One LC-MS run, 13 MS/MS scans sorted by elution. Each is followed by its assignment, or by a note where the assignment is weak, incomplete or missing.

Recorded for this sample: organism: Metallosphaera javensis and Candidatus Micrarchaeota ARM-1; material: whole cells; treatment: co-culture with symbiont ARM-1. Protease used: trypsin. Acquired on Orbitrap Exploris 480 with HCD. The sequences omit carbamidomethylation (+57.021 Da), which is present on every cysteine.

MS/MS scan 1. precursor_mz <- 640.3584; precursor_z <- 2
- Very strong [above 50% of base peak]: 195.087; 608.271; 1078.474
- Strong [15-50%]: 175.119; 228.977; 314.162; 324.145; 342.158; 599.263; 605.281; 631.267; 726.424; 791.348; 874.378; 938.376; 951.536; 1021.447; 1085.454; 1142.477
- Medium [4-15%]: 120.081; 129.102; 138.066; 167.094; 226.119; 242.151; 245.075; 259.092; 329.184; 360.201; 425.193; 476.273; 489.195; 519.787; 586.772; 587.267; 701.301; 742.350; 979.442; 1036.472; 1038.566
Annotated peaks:
| m/z | ion |
|---|---|
| 175.12 | y1 +R |
| 726.42 | y6 |
| 951.54 | y8 +PQ |
| 476.27 | y8^2 |
| 1038.57 | y9 +S |
| 519.79 | y9^2 |
| 242.15 | b2 +LQ |
| 329.18 | b3 +S |
Candidates, best first: {"LQSPQPTKQPR": "probable, 90%"}

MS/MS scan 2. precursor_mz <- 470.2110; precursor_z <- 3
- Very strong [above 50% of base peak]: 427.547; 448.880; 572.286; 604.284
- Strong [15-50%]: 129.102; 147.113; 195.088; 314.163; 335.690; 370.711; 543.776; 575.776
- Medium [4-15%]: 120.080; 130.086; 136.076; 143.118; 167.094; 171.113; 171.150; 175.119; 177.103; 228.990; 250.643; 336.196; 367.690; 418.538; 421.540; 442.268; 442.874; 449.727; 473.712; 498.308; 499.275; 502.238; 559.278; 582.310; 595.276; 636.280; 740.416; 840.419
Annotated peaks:
| m/z | ion |
|---|---|
| 175.12 | y1 +R |
| 367.69 | y6^2 |
| 636.28 | y11^2 |
| 195.09 | b2 +HG |
| 499.28 | y4-17 |
| 604.28 | y11-64^2 |
| 167.09 | a2 |
| 314.16 | a3 |
| 448.88 | precursor-64^3 |
| 120.08 | F immonium |
Candidates, best first: {"HGFM(ox)GESMANRR": "probable, 85%", "HGFMGESM(ox)ANRR": "unlikely, 5%"}
Positional isomers that this scan does not fully resolve.

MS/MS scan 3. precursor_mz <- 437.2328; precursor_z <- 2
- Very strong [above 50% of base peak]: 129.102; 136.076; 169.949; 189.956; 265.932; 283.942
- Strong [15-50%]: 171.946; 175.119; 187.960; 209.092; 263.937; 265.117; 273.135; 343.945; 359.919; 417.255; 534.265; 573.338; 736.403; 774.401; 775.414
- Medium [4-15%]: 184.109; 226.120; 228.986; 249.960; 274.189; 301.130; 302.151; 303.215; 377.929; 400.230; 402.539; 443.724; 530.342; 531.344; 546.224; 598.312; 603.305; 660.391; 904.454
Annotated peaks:
| m/z | ion |
|---|---|
| 175.12 | y1 +R |
| 274.19 | y2 +V |
| 573.34 | y5 +VAE |
| 736.40 | y6 +Y |
| 301.13 | b2 +HY |
| 273.14 | a2 |
| 136.08 | Y immonium |
Candidates, best first: {"HYVAEVR": "probable, 90%"}

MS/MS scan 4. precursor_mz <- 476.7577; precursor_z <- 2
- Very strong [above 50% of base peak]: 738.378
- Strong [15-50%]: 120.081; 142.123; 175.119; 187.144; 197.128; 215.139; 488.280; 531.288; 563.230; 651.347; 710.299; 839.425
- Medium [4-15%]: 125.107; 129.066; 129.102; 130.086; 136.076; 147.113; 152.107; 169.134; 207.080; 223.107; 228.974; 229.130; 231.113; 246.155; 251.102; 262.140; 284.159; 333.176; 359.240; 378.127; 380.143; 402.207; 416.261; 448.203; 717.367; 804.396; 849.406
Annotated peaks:
| m/z | ion |
|---|---|
| 175.12 | y1 +R |
| 246.16 | y2 +A |
| 359.24 | y3 +L |
| 488.28 | y4 +E |
| 651.35 | y5 +Y |
| 738.38 | y6 +S |
| 839.43 | y7 +T |
| 215.14 | b2 +LT |
| 229.13 | y2-17 |
| 197.13 | b2-18 |
| 284.16 | b3-18 |
| 187.14 | a2 |
| 223.11 | int SY-28 |
| 251.10 | int SY |
| 380.14 | int SYE |
| 136.08 | Y immonium |
Candidates, best first: {"LTSYELAR": "confident, 99%"}
Apparently also in the isolation window: M(ox)SWDAVAR (2+), giving y4 416.26, y5 531.29, y6 717.37, y7 804.40

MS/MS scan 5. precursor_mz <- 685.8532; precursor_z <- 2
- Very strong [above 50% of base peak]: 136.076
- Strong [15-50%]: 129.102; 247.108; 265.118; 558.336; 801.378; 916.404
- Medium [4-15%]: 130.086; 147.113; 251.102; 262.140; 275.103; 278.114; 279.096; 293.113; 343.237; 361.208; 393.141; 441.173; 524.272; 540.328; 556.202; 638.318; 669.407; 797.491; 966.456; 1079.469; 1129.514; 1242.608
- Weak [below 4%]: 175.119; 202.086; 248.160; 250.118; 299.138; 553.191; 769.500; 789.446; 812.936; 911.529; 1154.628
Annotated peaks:
| m/z | ion |
|---|---|
| 175.12 | y1 +R |
| 966.46 | y8 |
| 1129.51 | y9 +Y |
| 1242.61 | y10 +L |
| 801.38 | y7-18 |
| 136.08 | Y immonium |
Candidates, best first: {"KLYFDEISAER": "probable, 90%"}

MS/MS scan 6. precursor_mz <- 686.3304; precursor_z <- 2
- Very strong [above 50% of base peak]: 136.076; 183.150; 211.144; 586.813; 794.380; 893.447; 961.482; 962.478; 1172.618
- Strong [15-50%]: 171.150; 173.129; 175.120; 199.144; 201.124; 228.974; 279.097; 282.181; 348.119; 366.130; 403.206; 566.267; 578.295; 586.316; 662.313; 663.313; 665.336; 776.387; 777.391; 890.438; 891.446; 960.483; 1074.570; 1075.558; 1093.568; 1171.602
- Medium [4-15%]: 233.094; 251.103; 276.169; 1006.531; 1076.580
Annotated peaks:
| m/z | ion |
|---|---|
| 175.12 | y1 +R |
| 403.21 | y4 +GGN |
| 566.27 | y5 +Y |
| 665.34 | y6 +V |
| 794.38 | y7 +E |
| 893.45 | y8 +V |
| 1006.53 | y9 +L |
| 1093.57 | y10 +S |
| 279.10 | b2 +YD |
| 366.13 | b3 +S |
| 1075.56 | y10-18 |
| 348.12 | b3-18 |
| 251.10 | a2 |
| 136.08 | Y immonium |
Candidates, best first: {"YDSLVEVYGGNR": "confident, 99%"}

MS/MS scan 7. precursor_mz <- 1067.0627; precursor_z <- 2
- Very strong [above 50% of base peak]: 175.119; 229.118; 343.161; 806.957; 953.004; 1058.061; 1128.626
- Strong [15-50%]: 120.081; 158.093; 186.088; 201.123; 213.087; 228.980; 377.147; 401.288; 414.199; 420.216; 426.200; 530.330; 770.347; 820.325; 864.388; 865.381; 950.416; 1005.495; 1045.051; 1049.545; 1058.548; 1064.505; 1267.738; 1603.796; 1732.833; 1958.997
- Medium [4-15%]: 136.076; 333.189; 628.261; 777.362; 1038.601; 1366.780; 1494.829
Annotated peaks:
| m/z | ion |
|---|---|
| 175.12 | y1 +R |
| 401.29 | y3 +II |
| 530.33 | y4 +E |
| 1128.63 | y10 |
| 806.96 | y15^2 |
| 953.00 | y17^2 +YE |
| 229.12 | b2 +VE |
| 1005.50 | b9 |
| 1603.80 | b15 |
| 1732.83 | b16 +E |
| 1959.00 | b18 +II |
| 158.09 | y1-17 |
| 1366.78 | y12-17 |
| 1494.83 | y14-17 |
| 201.12 | a2 |
| 1058.06 | precursor-18^2 |
| 1058.55 | precursor-17^2 |
| 136.08 | Y immonium |
Candidates, best first: {"VEYETGAVRPALSTEEIIR": "probable, 90%"}

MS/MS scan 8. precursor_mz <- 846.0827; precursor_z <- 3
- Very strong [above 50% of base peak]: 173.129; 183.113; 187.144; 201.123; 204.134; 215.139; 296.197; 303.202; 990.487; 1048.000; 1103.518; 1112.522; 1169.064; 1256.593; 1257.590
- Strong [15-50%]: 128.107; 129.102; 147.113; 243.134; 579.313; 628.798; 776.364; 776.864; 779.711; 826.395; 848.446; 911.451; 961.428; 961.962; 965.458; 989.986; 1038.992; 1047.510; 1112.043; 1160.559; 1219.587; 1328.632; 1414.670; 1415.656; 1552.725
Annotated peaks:
| m/z | ion |
|---|---|
| 147.11 | y1 +K |
| 204.13 | y2 +G |
| 303.20 | y3 +V |
| 579.31 | y5 +FE |
| 965.46 | y9 |
| 1256.59 | y12 +PGH |
| 628.80 | y12^2 |
| 1414.67 | y14 +SA |
| 776.36 | y15^2 +H |
| 989.99 | y20^2 |
| 201.12 | b2 +VT |
| 129.10 | y1-18 |
| 1038.99 | y21-17^2 |
| 183.11 | b2-18 |
| 296.20 | b3-18 |
| 173.13 | a2 |
| 187.14 | int TL-28 |
| 215.14 | int TL |
| 243.13 | int LE |
| 776.86 | y15^2 isotope |
| 990.49 | y20^2 isotope |
| 1257.59 | y12 isotope |
Candidates, best first: {"VTLEDGTGLVHSAPGHGDVDFEVGK": "probable, 90%"}

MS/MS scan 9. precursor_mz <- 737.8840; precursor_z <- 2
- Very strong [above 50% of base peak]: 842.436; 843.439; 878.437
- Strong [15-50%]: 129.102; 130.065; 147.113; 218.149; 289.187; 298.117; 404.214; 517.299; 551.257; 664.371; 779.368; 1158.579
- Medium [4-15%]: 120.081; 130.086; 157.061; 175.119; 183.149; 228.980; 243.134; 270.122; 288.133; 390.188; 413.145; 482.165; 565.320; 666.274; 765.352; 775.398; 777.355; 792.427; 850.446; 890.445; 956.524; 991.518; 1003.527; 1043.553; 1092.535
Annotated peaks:
| m/z | ion |
|---|---|
| 147.11 | y1 +K |
| 777.36 | y7 |
| 890.45 | y8 +I |
| 1003.53 | y9 +I |
| 130.09 | y1-17 |
| 129.10 | a2 |
Candidates, best first: {"GVSEVIILTDGEDK": "probable, 90%"}
Apparently also in the isolation window: LGEHNIDVLEGNEQFINAAK (3+), giving y2 218.15, y3 289.19, b5 551.26, b7 779.37, b8 878.44, b9 991.52

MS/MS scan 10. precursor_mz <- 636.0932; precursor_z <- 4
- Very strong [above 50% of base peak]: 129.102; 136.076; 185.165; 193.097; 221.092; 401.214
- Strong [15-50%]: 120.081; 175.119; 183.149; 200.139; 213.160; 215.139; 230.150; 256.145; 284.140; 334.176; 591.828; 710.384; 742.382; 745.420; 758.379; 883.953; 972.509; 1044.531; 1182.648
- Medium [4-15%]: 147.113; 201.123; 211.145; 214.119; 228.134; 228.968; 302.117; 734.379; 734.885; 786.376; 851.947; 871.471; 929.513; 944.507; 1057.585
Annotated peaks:
| m/z | ion |
|---|---|
| 175.12 | y1 +R |
| 401.21 | y3 +PE |
| 758.38 | y6 +NKD |
| 871.47 | y7 +I |
| 972.51 | y8 +T |
| 1182.65 | y10 +PL |
| 591.83 | y10^2 |
| 742.38 | y13^2 +PGM(ox) |
| 883.95 | y15^2 +PW |
| 221.09 | b2 +GY |
| 334.18 | b3 +L |
| 710.38 | y13-64^2 |
| 851.95 | y15-64^2 |
| 193.10 | a2 |
| 183.15 | int PL-28 |
| 185.17 | int LV-28 |
| 200.14 | int IN-28 |
| 211.15 | int PL |
| 213.16 | int LV |
| 215.14 | int IT |
| 228.13 | int IN |
| 230.15 | int TK |
| 256.15 | int PW-28 |
| 284.14 | int PW |
| 302.12 | int PGM(ox) |
| 136.08 | Y immonium |
Candidates, best first: {"GYLVITKPWPGM(ox)PLTINKDPER": "probable, 90%"}

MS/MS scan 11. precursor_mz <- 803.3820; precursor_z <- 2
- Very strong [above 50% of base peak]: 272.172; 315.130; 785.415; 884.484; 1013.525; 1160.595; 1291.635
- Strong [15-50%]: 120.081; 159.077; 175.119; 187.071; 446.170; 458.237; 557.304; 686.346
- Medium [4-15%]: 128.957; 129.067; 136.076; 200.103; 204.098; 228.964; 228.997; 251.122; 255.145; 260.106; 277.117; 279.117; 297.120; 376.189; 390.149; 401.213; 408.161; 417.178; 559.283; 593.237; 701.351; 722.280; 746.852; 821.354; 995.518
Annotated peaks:
| m/z | ion |
|---|---|
| 175.12 | y1 +R |
| 272.17 | y2 +P |
| 401.21 | y3 +E |
| 458.24 | y4 +G |
| 557.30 | y5 +V |
| 686.35 | y6 +E |
| 785.42 | y7 +V |
| 884.48 | y8 +V |
| 1013.53 | y9 +E |
| 1160.60 | y10 +F |
| 1291.64 | y11 +M |
| 187.07 | b2 +DA |
| 315.13 | b3 +Q |
| 446.17 | b4 +M |
| 593.24 | b5 +F |
| 722.28 | b6 +E |
| 821.35 | b7 +V |
| 255.15 | y2-17 |
| 995.52 | y9-18 |
| 701.35 | y12-18^2 |
| 297.12 | b3-18 |
| 159.08 | a2 |
| 200.10 | int AQ |
| 251.12 | int MF-28 |
| 260.11 | int QM |
| 277.12 | int FE |
| 279.12 | int MF |
| 376.19 | int FEV |
| 390.15 | int MFE-18 |
| 408.16 | int MFE |
| 120.08 | F immonium |
Candidates, best first: {"DAQMFEVVEVGEPR": "confident, 99%"}

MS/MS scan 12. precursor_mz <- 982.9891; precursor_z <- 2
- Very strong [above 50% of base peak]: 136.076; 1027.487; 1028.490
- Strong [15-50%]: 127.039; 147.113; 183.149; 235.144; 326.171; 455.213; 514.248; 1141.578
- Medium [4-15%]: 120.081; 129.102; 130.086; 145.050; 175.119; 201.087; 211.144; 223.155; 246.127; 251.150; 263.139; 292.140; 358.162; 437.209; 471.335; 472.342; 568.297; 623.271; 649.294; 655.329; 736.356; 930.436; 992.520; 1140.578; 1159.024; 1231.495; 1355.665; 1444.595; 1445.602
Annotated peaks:
| m/z | ion |
|---|---|
| 147.11 | y1 +K |
| 201.09 | b2 +EA |
| 129.10 | y1-18 |
| 130.09 | y1-17 |
| 136.08 | Y immonium |
Candidates, best first: {"EAVYLVDEGVATVEDIDK": "possible, 50%", "NVQDAIADAEQRGEHALK": "unlikely, 5%"}
Another sequence also explains some of the peaks.
Apparently also in the isolation window: VYPLDELSACDGGDVDVIPGHIEDTMK (3+), giving b2 263.14, y5 623.27, y6 736.36, y8 930.44, y9 1027.49, y10 1140.58

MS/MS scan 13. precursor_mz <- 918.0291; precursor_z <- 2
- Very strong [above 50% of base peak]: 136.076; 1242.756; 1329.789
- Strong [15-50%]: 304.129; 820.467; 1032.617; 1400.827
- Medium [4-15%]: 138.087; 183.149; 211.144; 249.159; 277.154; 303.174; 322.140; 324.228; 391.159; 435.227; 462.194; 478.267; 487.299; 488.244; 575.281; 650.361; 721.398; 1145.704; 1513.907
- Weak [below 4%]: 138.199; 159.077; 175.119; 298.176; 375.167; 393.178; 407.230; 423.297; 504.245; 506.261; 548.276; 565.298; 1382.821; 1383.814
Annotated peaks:
| m/z | ion |
|---|---|
| 175.12 | y1 +R |
| 303.17 | y3 +AG |
| 487.30 | y5 +AL |
| 650.36 | y6 +Y |
| 721.40 | y7 +A |
| 820.47 | y8 +V |
| 1032.62 | y10 +LV |
| 1145.70 | y11 +I |
| 1242.76 | y12 +P |
| 1329.79 | y13 +S |
| 1400.83 | y14 +A |
| 1513.91 | y15 +L |
| 159.08 | b2 +GT |
| 322.14 | b3 +Y |
| 435.23 | b4 +L |
| 506.26 | b5 +A |
| 1382.82 | y14-18 |
| 304.13 | b3-18 |
| 575.28 | b6-18 |
| 407.23 | a4 |
| 478.27 | a5 |
| 183.15 | int PI-28 |
| 211.14 | int PI |
| 249.16 | int YL-28 |
| 277.15 | int YL |
| 298.18 | int SPI |
| 324.23 | int PIL |
| 423.30 | int PILV |
| 136.08 | Y immonium |
| 1383.81 | y14-18 isotope |
Candidates, best first: {"GTYLASPILVVAYALAGR": "confident, 99%"}